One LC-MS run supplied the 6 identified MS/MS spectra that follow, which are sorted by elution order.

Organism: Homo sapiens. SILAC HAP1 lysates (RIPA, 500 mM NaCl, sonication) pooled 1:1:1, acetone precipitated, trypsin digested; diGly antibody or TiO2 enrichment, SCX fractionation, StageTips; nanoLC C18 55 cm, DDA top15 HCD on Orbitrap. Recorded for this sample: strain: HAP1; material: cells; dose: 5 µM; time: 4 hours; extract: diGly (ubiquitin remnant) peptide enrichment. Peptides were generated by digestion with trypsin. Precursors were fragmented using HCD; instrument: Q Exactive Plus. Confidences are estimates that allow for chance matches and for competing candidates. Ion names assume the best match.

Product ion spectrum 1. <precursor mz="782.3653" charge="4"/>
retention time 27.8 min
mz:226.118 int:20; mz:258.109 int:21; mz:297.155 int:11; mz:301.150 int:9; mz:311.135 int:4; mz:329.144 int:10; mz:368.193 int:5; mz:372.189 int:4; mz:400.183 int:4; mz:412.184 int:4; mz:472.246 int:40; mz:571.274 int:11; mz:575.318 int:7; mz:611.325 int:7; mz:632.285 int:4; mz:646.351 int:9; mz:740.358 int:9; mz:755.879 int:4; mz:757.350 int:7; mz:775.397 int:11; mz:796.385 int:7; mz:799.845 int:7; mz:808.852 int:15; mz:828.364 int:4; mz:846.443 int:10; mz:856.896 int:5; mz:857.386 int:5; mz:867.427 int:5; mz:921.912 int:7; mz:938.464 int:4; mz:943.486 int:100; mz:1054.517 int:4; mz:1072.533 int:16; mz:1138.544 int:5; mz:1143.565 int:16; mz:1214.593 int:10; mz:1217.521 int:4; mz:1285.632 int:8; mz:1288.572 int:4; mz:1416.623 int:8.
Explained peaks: 575.318 y4; 646.351 y5 +A; 775.397 y6 +E; 846.443 y7 +A; 943.486 y8 +P; 472.246 y8++; 1072.533 y9 +E; 1143.565 y10 +A; 1214.593 y11 +A; 1285.632 y12 +A; 755.879 y14++ +PQ; 258.109 b3 +AEG; 329.144 b4 +A; 400.183 b5 +A; 808.852 b16++; 857.386 b17++ +P; 1054.517 y9-H2O; 311.135 b4-H2O; 799.845 b16-H2O++; 301.150 a4; 372.189 a5; 226.118 internal PQ; 297.155 internal PQA; 368.193 internal PQAA; 571.274 internal PKESE; 740.358 internal PAEAK[GG]E
Top candidate: AEGAATEEEGTPKESEPQAAAEPAEAK[GG]EGK
Assignment confidence: 90%

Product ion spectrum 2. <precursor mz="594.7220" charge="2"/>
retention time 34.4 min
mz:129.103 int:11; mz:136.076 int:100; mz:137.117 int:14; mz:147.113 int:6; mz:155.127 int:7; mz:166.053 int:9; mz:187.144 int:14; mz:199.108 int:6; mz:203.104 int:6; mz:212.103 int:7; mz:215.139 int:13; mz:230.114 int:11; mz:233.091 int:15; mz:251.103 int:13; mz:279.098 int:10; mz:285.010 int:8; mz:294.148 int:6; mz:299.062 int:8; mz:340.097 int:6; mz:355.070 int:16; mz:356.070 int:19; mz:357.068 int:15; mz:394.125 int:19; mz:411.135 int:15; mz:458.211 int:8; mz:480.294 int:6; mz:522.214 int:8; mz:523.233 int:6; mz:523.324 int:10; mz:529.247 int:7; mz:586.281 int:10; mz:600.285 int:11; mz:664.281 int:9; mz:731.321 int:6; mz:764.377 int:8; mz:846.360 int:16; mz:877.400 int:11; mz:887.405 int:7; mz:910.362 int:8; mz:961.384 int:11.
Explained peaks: 147.113 y1 +K; 294.148 y2 +M[+15.9949]; 664.281 y5 +AAC[+125.0477]; 279.098 b2 +YD; 394.125 b3 +D; 129.103 y1-H2O; 458.211 y3-CH4SO; 529.247 y4-CH4SO; 600.285 y5-CH4SO; 731.321 y6-CH4SO; 961.384 y8-CH4SO; 251.103 a2; 136.076 imm(Y)
Top candidate: YDDMAAC[+125.0477]M[+15.9949]K
Assignment confidence: 90%

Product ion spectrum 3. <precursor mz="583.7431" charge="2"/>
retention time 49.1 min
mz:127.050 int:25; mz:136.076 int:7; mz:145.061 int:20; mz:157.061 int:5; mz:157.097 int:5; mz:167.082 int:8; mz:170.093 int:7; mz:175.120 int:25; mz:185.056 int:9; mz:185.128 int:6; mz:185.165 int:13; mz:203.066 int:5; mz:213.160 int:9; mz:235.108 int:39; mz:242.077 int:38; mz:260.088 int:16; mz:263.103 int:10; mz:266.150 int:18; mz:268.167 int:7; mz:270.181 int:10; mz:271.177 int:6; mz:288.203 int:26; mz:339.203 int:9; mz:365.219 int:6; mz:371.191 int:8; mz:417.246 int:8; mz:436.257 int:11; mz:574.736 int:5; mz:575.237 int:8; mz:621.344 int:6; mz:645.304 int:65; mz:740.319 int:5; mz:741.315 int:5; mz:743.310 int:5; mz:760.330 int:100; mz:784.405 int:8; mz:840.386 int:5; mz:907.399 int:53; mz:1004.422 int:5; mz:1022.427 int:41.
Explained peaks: 175.120 y1 +R; 288.203 y2 +L; 417.246 y3 +E; 645.304 y4 +C[+125.0477]; 760.330 y5 +D; 907.399 y6 +F; 1022.427 y7 +D; 145.061 b2 +GS; 260.088 b3 +D; 271.177 y2-NH3; 743.310 y5-NH3; 1004.422 y7-H2O; 127.050 b2-H2O; 242.077 b3-H2O; 574.736 precursor-H2O++; 575.237 precursor-NH3++; 185.056 internal SD-H2O; 203.066 internal SD; 235.108 internal DF-CO; 263.103 internal DF
Top candidate: GSDFDC[+125.0477]ELR
Assignment confidence: 90%

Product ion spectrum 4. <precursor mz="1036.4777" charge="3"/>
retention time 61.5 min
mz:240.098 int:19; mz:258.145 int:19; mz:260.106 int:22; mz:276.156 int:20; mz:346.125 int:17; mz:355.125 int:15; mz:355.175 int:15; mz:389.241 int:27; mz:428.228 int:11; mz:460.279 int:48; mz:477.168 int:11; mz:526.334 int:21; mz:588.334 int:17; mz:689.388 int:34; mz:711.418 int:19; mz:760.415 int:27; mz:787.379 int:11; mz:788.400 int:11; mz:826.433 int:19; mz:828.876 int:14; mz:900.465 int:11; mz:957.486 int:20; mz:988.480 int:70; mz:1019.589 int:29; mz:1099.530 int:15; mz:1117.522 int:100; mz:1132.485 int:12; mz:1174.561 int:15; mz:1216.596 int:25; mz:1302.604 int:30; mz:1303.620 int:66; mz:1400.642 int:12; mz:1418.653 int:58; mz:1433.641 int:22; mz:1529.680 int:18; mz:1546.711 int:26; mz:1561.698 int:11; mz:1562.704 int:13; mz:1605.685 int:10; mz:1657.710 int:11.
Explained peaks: 276.156 y2 +EK; 389.241 y3 +L; 460.279 y4 +A; 588.334 y5 +Q; 689.388 y6 +T; 760.415 y7 +A; 988.480 y8 +C[+125.0477]; 1117.522 y9 +E; 1216.596 y10 +V; 1303.620 y11 +S; 1418.653 y12 +D; 1546.711 y13 +Q; 526.334 b4; 711.418 b6 +NA; 826.433 b7 +D; 957.486 b8 +M; 1302.604 b11 +SEE; 1433.641 b12 +M; 1561.698 b13 +Q; 258.145 y2-H2O; 1400.642 y12-H2O; 1529.680 y13-NH3; 828.876 y14-H2O++; 1132.485 y19-H2O++; 260.106 internal MQ; 346.125 internal SEE; 428.228 internal K[+114.0429]NA; 477.168 internal MSEE; 1562.704 b13 isotope
Top candidate: AVIK[+114.0429]NADMSEEMQQDSVEC[+125.0477]ATQALEK
Assignment confidence: 90%

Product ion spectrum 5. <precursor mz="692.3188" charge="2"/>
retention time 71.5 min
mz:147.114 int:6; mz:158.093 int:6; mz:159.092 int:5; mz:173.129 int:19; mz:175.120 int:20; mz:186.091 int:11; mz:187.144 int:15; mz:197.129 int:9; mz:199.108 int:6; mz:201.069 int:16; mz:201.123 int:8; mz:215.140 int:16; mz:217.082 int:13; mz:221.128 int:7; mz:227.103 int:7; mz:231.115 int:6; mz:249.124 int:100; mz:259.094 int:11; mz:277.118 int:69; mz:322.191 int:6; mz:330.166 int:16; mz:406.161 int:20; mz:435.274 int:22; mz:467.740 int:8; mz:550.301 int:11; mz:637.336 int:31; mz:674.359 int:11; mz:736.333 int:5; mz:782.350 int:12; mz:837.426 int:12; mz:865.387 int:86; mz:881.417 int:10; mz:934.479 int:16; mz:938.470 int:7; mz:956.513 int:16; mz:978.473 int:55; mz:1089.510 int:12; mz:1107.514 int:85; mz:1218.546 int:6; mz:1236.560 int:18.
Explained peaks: 175.120 y1 +R; 322.191 y2 +F; 435.274 y3 +L; 550.301 y4 +D; 637.336 y5 +S; 865.387 y6 +C[+125.0477]; 978.473 y7 +L; 1107.514 y8 +E; 1236.560 y9 +E; 277.118 b2 +FE; 406.161 b3 +E; 158.093 y1-NH3; 1089.510 y8-H2O; 1218.546 y9-H2O; 249.124 a2; 259.094 internal EE
Top candidate: FEELC[+125.0477]SDLFR
Assignment confidence: 90%

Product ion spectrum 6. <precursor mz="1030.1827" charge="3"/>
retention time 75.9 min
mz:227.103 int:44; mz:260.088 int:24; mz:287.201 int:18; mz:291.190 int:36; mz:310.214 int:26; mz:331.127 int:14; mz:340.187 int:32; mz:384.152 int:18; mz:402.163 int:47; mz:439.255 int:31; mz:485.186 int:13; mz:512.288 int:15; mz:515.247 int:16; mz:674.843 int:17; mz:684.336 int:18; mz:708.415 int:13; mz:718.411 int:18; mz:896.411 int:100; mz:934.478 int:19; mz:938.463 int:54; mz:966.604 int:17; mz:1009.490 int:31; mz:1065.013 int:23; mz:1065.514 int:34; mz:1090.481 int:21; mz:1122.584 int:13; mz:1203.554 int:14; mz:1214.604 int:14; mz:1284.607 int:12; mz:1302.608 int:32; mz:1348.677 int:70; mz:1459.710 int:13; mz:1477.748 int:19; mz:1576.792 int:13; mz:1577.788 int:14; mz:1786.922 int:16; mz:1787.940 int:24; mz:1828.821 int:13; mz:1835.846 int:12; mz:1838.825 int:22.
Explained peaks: 512.288 y4; 684.336 y6 +GD; 896.411 y8 +PD; 1009.490 y9 +L; 1122.584 y10 +I; 1348.677 y12 +PE; 674.843 y12++; 1576.792 y14 +VE; 1786.922 y16 +PI; 1090.481 b9; 1203.554 b10 +I; 1302.608 b11 +V; 1459.710 y13-H2O; 934.478 y17-H2O++; 1284.607 b11-H2O; 227.103 internal EP; 310.214 internal IVP; 340.187 internal PEI; 439.255 internal PIVE; 485.186 internal C[+125.0477]QQ; 1577.788 y14 isotope; 1787.940 y16 isotope
Top candidate: YASIC[+125.0477]QQNGIVPIVEPEILPDGDHDLK
Assignment confidence: 90%